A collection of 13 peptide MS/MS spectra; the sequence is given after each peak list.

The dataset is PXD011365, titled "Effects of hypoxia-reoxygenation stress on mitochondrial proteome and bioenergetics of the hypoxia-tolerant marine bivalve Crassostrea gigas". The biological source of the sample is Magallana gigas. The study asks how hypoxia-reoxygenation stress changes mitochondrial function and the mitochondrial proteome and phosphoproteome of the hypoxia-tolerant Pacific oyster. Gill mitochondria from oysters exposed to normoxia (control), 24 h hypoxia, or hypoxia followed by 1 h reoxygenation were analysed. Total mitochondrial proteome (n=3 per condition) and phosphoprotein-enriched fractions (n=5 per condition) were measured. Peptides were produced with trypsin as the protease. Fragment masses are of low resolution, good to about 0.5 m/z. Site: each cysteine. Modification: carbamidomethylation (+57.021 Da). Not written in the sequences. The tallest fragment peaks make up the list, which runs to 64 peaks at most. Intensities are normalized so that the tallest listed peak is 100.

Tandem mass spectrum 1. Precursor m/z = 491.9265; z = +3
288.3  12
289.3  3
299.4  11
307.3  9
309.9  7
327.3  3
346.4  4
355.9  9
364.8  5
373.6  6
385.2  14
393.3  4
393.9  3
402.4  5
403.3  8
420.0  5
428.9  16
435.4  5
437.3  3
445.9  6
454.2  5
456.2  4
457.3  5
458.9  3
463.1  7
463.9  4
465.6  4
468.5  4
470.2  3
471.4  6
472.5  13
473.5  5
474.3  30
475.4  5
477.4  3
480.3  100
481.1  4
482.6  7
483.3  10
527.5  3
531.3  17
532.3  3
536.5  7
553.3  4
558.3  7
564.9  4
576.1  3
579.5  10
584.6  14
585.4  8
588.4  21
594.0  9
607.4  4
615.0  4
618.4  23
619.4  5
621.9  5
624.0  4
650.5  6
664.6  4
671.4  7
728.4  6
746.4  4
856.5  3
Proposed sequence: KVAPTSSGQSQDLR
Reliability: near certain, 99%
Other candidates: none close
Mods: none; Elemental formula: C60H104N20O23; Backbone bonds with an ion: 8 of 13; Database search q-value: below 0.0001
Matched peaks:
ion	m/z
b5-NH3 or y9-H2O++	480.3
y5	618.4
y11++	588.4
y4	531.3
b9++	428.9
y3-H2O	385.2
b6	584.6
b10++	472.5
y2	288.3
b3	299.4
y11-H2O++	579.5
b12++	594.0
b8-H2O++	355.9
y3	403.3
b7	671.4
y5 13C	619.4
y6	746.4
b9	856.5
y4 13C	532.3

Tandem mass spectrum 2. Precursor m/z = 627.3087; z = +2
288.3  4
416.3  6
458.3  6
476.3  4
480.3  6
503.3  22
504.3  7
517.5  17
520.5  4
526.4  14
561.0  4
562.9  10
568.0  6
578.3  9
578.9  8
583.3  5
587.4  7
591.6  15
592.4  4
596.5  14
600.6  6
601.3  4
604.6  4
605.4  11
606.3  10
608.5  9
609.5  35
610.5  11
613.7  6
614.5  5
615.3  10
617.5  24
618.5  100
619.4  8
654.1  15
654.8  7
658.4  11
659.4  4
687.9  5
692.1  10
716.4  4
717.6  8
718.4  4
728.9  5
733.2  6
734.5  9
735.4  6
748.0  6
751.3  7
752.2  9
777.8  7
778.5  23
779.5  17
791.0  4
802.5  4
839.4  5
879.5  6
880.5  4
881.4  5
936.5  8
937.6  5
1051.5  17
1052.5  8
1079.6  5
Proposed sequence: TTDGTFQSQIR
Reliability: near certain, 99%
Other candidates: none close
Mods: none; Elemental formula: C52H84N16O20; Backbone bonds with an ion: 8 of 10; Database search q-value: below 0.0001
Matched peaks:
ion	m/z
prec-H2O++	618.5
y6	778.5
y4	503.3
y9	1051.5
y9++	526.4
b6-H2O	605.4
y8	936.5
y9 13C	1052.5
b7	751.3
y4 13C	504.3
b7-H2O	733.2
b5-H2O	458.3
y3	416.3
y7	879.5
y8 13C	937.6
b10	1079.6
y7 13C	880.5
y2	288.3
b5	476.3

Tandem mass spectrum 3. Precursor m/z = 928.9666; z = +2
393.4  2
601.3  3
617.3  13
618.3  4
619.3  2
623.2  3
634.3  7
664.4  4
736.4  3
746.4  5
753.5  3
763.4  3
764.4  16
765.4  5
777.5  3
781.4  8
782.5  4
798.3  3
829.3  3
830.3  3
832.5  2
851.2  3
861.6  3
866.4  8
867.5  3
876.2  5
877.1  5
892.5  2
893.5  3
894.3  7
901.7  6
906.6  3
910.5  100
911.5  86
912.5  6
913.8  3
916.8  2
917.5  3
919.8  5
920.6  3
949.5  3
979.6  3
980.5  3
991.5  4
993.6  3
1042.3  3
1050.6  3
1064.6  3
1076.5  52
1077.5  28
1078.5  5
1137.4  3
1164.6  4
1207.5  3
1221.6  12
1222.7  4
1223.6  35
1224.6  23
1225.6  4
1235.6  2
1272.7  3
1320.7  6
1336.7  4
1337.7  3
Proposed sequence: GVYSNIFPLGDATEFAR
Reliability: near certain, 99%
Other candidates: none close
Mods: none; Elemental formula: C85H125N21O26; Backbone bonds with an ion: 5 of 16; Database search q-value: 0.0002
Matched peaks:
ion	m/z
y10	1076.5
y11	1223.6
y10 13C	1077.5
y11 13C	1224.6
b7-NH3	764.4
b6-NH3	617.3
b7	781.4
y8	866.4
b6	634.3
b7-NH3 13C	765.4
y12	1336.7
b7 13C	782.5
b9	991.5
b6-NH3 13C	618.3
b7-H2O	763.4
y12 13C	1337.7
y9	979.6
y8 13C	867.5
a7	753.5

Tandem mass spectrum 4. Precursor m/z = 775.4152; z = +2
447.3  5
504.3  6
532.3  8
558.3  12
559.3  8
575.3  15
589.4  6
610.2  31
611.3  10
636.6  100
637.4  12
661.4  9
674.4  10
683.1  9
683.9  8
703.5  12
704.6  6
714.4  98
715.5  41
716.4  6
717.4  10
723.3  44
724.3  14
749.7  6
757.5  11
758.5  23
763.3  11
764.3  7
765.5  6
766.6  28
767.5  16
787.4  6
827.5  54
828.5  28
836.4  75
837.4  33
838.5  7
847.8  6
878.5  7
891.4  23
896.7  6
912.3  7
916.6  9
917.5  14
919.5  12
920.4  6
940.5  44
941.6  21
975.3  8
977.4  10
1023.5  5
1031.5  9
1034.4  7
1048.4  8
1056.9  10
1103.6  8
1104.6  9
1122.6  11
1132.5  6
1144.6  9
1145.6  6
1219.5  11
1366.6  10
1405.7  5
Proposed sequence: YDPAYLLPSQIAAK
Reliability: very likely, 90%
Other candidates: none close
Mods: none; Elemental formula: C73H112N16O21; Backbone bonds with an ion: 5 of 13; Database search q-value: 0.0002
Matched peaks:
ion	m/z
y12++	636.6
y7	714.4
b7	836.4
y8	827.5
y9	940.5
b6	723.3
y7 13C	715.5
b7 13C	837.4
b5	610.2
prec-H2O++	766.6
y8 13C	828.5
y9 13C	941.6
b6 13C	724.3
b5 13C	611.3
y10	1103.6
b4	447.3

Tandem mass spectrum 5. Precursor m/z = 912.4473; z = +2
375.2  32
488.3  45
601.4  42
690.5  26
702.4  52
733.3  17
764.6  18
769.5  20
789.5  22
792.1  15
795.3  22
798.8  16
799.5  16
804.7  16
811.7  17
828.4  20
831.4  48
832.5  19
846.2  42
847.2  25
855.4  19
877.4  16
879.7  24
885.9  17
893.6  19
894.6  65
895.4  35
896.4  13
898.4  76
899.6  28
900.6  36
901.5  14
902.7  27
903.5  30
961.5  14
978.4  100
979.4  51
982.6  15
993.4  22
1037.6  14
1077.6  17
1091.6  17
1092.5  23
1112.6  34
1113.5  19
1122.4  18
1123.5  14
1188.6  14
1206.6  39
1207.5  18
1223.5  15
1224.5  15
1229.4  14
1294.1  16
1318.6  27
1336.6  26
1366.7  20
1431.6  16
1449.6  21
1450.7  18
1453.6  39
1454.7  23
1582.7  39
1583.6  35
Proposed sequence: LQESCDIFETIINNK
Reliability: near certain, 99%
Other candidates: none close
Mods: only the fixed ones; Elemental formula: C78H126N20O28S; Backbone bonds with an ion: 11 of 14; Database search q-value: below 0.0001; From protein: Guanine nucleotide-binding protein subunit alpha-12 (CGI_10020412, K1RBW4); Residues: 240-254
Matched peaks:
ion	m/z
y8	978.4
y6	702.4
y8 13C	979.4
y7	831.4
y4	488.3
y5	601.4
b7	846.2
y12	1453.6
y10	1206.6
y13	1582.7
y13 13C	1583.6
y3	375.2
prec-H2O++	903.5
b11-H2O	1318.6
b11	1336.6
b7 13C	847.2
y12 13C	1454.7
b8	993.4
b12	1449.6
y11	1366.7
b7-H2O	828.4
y7 13C	832.5
b12 13C	1450.7
y10 13C	1207.5
b9	1122.4
b6	733.3
y9	1091.6
b12-H2O	1431.6
y13++	792.1
b10	1223.5
y8-NH3	961.5
b9 13C	1123.5
y10-H2O	1188.6

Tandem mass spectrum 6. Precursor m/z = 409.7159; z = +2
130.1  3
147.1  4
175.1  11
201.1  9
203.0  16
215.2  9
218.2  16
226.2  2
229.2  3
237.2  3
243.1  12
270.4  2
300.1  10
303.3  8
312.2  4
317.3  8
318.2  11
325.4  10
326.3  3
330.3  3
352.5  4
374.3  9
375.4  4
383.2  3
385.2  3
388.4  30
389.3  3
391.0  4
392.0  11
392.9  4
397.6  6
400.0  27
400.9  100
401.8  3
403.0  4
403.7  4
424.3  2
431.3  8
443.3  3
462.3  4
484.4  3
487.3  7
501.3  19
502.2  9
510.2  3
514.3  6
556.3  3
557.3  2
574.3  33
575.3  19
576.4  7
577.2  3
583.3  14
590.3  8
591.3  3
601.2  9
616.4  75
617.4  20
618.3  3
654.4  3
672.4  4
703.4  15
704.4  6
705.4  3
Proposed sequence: DSDIAVAK
Reliability: near certain, 99%
Other candidates: none close
Mods: none; Elemental formula: C34H59N9O14; Backbone bonds with an ion: 7 of 7; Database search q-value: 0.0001; From protein: Transmembrane protein 69 (A0A8W8IYP0); Residues: 240-247
Matched peaks:
ion	m/z
prec-H2O++	400.9
y6	616.4
y4	388.4
y6 13C	617.4
y5	501.3
b2	203.0
y2	218.2
y7	703.4
b6-H2O	583.3
a2	175.1
b3	318.2
b3-H2O	300.1
b5	502.2
y2-NH3	201.1
b6	601.2
y3	317.3
b4	431.3
y7 13C	704.4
y1	147.1
b7	672.4
y1-NH3	130.1
y4 13C	389.3
y5-NH3	484.4
b7-H2O	654.4

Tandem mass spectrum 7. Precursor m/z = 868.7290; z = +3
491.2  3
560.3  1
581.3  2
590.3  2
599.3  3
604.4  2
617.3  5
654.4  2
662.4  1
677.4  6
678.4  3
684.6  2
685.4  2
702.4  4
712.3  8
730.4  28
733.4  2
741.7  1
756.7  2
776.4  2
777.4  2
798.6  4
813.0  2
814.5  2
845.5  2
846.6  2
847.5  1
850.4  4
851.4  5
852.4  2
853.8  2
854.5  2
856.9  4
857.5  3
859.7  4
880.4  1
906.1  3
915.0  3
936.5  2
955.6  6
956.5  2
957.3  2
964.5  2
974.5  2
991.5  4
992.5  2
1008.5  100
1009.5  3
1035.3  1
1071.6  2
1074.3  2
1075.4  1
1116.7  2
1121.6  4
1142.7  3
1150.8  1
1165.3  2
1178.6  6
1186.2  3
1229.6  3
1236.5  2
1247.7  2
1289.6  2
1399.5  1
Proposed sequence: ATDDDSGAFGDIAYTIQSVSNNGASK
Reliability: very likely, 90%
Other candidates: none close
Mods: none; Elemental formula: C108H166N30O45; Backbone bonds with an ion: 8 of 25; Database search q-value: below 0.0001
Matched peaks:
ion	m/z
y7	677.4
y10	991.5
y7 13C	678.4
b18++	915.0
b24++	1186.2
b25++	1229.6
y18++	936.5
b19++	964.5
y10 13C	992.5
b12	1165.3
y6	590.3

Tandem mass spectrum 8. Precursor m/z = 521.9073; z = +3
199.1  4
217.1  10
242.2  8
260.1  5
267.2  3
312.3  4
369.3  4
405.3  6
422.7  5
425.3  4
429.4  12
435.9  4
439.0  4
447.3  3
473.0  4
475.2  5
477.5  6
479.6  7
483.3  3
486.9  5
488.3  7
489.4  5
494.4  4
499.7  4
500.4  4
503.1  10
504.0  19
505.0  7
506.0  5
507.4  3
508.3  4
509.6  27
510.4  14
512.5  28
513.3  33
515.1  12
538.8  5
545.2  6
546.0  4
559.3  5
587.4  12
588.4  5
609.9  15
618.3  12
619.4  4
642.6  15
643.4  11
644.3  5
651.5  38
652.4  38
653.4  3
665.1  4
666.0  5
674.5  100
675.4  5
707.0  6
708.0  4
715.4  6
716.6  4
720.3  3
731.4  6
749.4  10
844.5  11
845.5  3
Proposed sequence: SEEEMNREAAELR
Reliability: near certain, 99%
Other candidates: none close
Mods: none; Elemental formula: C61H102N20O26S; Backbone bonds with an ion: 6 of 12; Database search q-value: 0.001
Matched peaks:
ion	m/z
y11++	674.5
y10++	609.9
y7	844.5
b8++	503.1
b2	217.1
y4	488.3
y5	559.3
b4	475.2
b2-H2O	199.1
b6	720.3
y7 13C	845.5

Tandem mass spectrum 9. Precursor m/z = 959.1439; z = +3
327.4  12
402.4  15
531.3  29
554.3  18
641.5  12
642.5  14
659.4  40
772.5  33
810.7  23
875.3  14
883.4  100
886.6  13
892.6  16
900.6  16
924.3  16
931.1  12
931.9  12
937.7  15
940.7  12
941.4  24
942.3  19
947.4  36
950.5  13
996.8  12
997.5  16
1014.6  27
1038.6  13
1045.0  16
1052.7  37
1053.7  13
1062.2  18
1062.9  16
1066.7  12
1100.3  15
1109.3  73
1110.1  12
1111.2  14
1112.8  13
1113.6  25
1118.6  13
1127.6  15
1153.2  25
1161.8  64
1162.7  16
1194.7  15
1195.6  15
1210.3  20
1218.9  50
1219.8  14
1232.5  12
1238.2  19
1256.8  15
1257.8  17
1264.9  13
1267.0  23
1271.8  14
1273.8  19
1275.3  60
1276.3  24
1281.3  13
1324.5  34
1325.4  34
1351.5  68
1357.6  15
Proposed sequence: NLVLNPEEETMSYVELNQLQENIR
Reliability: near certain, 99%
Other candidates: none close
Mods: none; Elemental formula: C123H199N33O44S; Backbone bonds with an ion: 15 of 23; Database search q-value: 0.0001
Matched peaks:
ion	m/z
b19++	1109.3
b23++	1351.5
y19++	1161.8
y21++	1275.3
y20++	1218.9
y5	659.4
b18++	1052.7
y22++	1324.5
y6	772.5
y4	531.3
y8	1014.6
b14++	810.7
b5	554.3
y8-NH3	997.5
y7	900.6
b19-H2O++	1100.3
b12	1357.6
y9	1127.6
y10	1256.8
y3	402.4
b9	1038.6

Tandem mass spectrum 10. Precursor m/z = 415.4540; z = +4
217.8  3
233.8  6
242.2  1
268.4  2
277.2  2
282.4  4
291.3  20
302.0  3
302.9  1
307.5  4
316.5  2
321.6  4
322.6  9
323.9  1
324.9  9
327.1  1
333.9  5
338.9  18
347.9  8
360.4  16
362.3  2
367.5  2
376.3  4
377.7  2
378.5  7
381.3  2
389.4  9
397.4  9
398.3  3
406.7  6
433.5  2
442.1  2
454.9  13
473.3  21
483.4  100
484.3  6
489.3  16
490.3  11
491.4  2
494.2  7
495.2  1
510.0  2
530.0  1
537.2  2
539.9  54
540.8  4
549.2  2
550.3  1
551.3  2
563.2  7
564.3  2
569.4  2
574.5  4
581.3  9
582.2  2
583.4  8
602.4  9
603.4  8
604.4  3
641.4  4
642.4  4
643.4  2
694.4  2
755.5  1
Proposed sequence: DHQISLGDFPDMKR
Reliability: near certain, 99%
Other candidates: none close
Mods: none; Elemental formula: C71H111N21O23S; Backbone bonds with an ion: 5 of 13; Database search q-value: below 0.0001; From protein: EH domain-containing protein 1 (CGI_10005813, K1PWB9); Residues: 345-358
Matched peaks:
ion	m/z
y8++	483.4
y9++	539.9
b5++	291.3
y9+++	360.4
y7++	454.9
y6++	397.4
y8+++	322.6
b5	581.3
y10+++	389.4
y10++	583.4
b5-H2O	563.2
b4	494.2
b7++	376.3
b5 13C	582.2
b4 13C	495.2

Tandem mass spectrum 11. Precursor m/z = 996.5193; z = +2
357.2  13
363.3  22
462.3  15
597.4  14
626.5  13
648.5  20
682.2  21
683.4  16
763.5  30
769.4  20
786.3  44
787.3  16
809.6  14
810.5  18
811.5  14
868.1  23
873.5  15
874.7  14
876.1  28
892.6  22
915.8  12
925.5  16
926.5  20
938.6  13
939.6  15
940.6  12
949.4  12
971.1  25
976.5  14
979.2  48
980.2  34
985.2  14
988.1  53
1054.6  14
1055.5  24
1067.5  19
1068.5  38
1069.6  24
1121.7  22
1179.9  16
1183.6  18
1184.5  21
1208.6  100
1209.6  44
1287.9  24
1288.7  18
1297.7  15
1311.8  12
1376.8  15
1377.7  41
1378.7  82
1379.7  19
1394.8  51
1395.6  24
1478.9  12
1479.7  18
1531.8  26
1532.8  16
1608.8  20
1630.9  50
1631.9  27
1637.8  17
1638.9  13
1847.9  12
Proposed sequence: VIEALAVLEEDQGYVSTR
Reliability: near certain, 99%
Other candidates: none close
Mods: none; Elemental formula: C87H142N22O31; Backbone bonds with an ion: 8 of 17; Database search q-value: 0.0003
Matched peaks:
ion	m/z
y3	363.3
y6	682.2
b10	1067.5
y7	810.5
y10	1183.6
y8	925.5
y4	462.3
b8	809.6
b6	597.4
y9	1054.6
b9	938.6

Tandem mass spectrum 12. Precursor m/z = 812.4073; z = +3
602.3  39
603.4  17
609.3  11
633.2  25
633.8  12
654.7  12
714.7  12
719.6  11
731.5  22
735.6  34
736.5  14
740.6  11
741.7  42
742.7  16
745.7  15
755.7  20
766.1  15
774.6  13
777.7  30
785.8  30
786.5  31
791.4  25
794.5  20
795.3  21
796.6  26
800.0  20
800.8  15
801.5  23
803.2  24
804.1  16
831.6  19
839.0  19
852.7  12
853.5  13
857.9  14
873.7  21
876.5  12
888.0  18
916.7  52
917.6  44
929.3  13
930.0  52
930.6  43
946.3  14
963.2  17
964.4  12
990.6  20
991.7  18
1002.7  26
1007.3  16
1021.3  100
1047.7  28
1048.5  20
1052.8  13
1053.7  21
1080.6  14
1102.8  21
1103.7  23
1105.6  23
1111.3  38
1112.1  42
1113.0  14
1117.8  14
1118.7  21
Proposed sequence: TISPNLESNPEFVYLEGIQER
Reliability: very likely, 90%
Other candidates: none close
Mods: none; Elemental formula: C108H167N27O37; Backbone bonds with an ion: 7 of 20; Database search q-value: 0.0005; From protein: Uncharacterized protein (CGI_10024053, K1Q822); Residues: 73-93
Matched peaks:
ion	m/z
y5	602.3
y19++	1111.3
b18++	1002.7
b14++	796.6
y6	731.5
y5 13C	603.4
b17++	946.3
y12++	740.6

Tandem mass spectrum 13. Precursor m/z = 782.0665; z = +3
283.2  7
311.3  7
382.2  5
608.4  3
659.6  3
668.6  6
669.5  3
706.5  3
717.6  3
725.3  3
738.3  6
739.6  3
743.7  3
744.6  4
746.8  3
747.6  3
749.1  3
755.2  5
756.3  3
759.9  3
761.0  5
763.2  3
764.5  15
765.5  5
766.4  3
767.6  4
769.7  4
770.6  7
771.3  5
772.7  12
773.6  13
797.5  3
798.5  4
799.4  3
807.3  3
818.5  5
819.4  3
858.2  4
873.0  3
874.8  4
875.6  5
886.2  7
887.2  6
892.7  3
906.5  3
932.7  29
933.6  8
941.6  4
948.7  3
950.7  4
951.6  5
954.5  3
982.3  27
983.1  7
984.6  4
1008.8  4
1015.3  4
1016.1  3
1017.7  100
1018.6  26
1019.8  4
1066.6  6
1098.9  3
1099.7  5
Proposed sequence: FYAVDIQTVETDNNPPPKPAK
Reliability: very likely, 90%
Other candidates: none close
Mods: none; Elemental formula: C106H162N26O34; Backbone bonds with an ion: 4 of 20; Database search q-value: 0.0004
Matched peaks:
ion	m/z
y19++	1017.7
y17++	932.7
y18++	982.3
b2	311.3
a2	283.2
y15++	818.5
b3	382.2